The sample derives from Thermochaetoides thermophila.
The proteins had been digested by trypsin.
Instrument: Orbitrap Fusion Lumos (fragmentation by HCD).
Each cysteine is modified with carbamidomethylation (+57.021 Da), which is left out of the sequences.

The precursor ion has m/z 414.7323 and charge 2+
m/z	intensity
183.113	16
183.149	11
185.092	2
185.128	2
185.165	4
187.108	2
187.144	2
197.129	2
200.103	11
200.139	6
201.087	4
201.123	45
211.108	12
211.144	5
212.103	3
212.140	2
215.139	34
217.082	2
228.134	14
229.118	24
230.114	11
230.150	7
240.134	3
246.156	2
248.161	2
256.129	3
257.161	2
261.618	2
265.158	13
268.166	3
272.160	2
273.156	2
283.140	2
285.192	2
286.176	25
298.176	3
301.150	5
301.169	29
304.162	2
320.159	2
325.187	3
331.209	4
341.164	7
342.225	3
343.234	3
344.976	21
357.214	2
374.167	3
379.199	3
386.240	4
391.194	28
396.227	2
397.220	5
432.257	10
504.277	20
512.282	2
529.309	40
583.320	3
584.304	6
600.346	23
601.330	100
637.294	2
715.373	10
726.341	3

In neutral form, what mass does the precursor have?
In daltons, 827.450, from (m/z − 1.00728) × 2.

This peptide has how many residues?
7 amino acid residues.

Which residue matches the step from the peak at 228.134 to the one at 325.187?
Between the peaks lies a gap of 97.053, matching proline (P), for which the residue mass is 97.053.

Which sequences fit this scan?
INPLSER, probable

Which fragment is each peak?
200.139: a2
211.108: b2-NH3
228.134: b2
298.176: PLS internal
301.169: y5²⁺
304.162: y2
325.187: b3
374.167: y3-NH3
391.194: y3
504.277: y4
583.320: y5-H2O
584.304: y5-NH3
601.330: y5
715.373: y6

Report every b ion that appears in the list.
b2 and b3.

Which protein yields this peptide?
Prohibitin-like protein (CTHT_0006590, G0RYG3, Chaetomium thermophilum), residues 114 to 120.

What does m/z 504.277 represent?
Assignment for m/z 504.277: y4, i.e. the last 4 residues (LSER), charge 1+.

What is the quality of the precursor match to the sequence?
Calculated m/z: 414.7323; error: -0.1 ppm.